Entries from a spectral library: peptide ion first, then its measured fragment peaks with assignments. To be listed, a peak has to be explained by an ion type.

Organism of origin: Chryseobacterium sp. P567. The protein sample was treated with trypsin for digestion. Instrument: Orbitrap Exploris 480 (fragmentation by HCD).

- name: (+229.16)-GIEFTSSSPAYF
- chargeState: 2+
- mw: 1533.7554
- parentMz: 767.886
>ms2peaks
120.081 | 25% = imm. F; 136.075 | 100% = imm. Y; 166.086 | 5% = y1+; 230.170 | 50% = whole tag; 256.130 | 6% = internal-SPA; 287.192 | 5% = b1+
329.149 | 20% = y2+; 332.160 | 8% = internal-PAY; 400.277 | 7% = b2+; 497.242 | 7% = y4+; 529.317 | 23% = b3+; 648.395 | 8% = a4+
676.385 | 31% = b4+; 759.430 | 7% = b5-H2O+; 777.434 | 22% = b5+; 846.459 | 6% = b6-H2O+; 864.462 | 17% = b6+; 923.508 | 7% = a7+
933.484 | 18% = b7-H2O+; 951.491 | 21% = b7+; 1010.531 | 13% = a8+; 1020.516 | 31% = b8-H2O+; 1038.526 | 26% = b8+; 1178.630 | 7% = a10+
1206.621 | 19% = b10+
Confidence in the match: firm, 99%

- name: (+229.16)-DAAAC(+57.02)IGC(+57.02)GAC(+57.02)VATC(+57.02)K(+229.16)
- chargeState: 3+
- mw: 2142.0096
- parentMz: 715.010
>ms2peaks
133.043 | 52% = imm. C(cam); 230.170 | 51% = whole tag; 289.097 | 13% = internal-C(+57.02)GA; 376.276 | 45% = y1+; 487.270 | 17% = b3+; 536.307 | 47% = y2+
558.308 | 38% = b4+; 637.354 | 62% = y3+; 708.391 | 90% = y4+; 718.339 | 100% = b5+; 807.458 | 28% = y5+; 831.422 | 34% = b6+
888.443 | 34% = b7+; 967.487 | 30% = y6+
Confidence in the match: firm, 99%

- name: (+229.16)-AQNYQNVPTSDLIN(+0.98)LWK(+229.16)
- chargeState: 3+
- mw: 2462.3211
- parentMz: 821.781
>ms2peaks
136.076 | 100% = imm. Y; 230.170 | 47% = whole tag; 376.276 | 51% = y1+; 401.167 | 27% = internal-PTSD; 543.307 | 23% = b3+; 562.357 | 32% = y2+
675.439 | 17% = y3+; 706.371 | 17% = b4+; 790.466 | 28% = y4+; 834.429 | 17% = b5+; 903.548 | 12% = y5+; 948.472 | 41% = b6+
1047.542 | 42% = b7+; 1416.791 | 12% = y10+
Confidence in the match: firm, 99%

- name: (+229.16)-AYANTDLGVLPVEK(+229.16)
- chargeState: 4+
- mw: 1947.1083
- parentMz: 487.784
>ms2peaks
136.076 | 16% = imm. Y; 169.133 | 31% = internal-PV-CO; 197.128 | 13% = internal-PV; 201.123 | 5% = internal-DL-CO; 217.082 | 6% = internal-TD; 229.118 | 4% = internal-DL
230.170 | 28% = whole tag; 244.157 | 4% = y2-H2O++; 270.181 | 8% = internal-LGV; 273.212 | 4% = a1+; 286.139 | 9% = internal-DLG; 301.208 | 11% = b1+
351.223 | 25% = y4++; 376.276 | 56% = y1+; 436.276 | 6% = a2+; 464.271 | 31% = b2+; 505.318 | 100% = y2+; 507.315 | 7% = a3+
535.307 | 35% = b3+; 604.386 | 32% = y3+; 649.350 | 24% = b4+; 701.439 | 50% = y4+; 847.415 | 5% = b6-H2O+; 848.404 | 10% = b6-NH3+
865.423 | 26% = b6+; 1017.519 | 12% = b8-H2O+; 1018.510 | 12% = b8-NH3+; 1035.530 | 16% = b8+
Confidence in the match: firm, 99%

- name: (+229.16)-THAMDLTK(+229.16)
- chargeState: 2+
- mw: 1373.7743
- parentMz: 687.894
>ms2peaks
110.071 | 19% = imm. H; 209.103 | 11% = internal-HA; 230.170 | 100% = whole tag; 303.223 | 15% = a1+; 331.218 | 46% = b1+; 376.276 | 44% = y1+
440.281 | 14% = a2+; 468.277 | 33% = b2+; 477.323 | 30% = y2+; 511.319 | 8% = a3+; 522.790 | 21% = y7++; 539.313 | 32% = b3+
590.408 | 64% = y3+; 670.349 | 17% = b4+; 678.884 | 27% = parent-H2O++; 705.434 | 30% = y4+; 785.380 | 62% = b5+; 836.473 | 46% = y5+
898.463 | 13% = b6+; 907.510 | 44% = y6+; 981.498 | 5% = b7-H2O+; 1044.569 | 32% = y7+
Confidence in the match: firm, 99%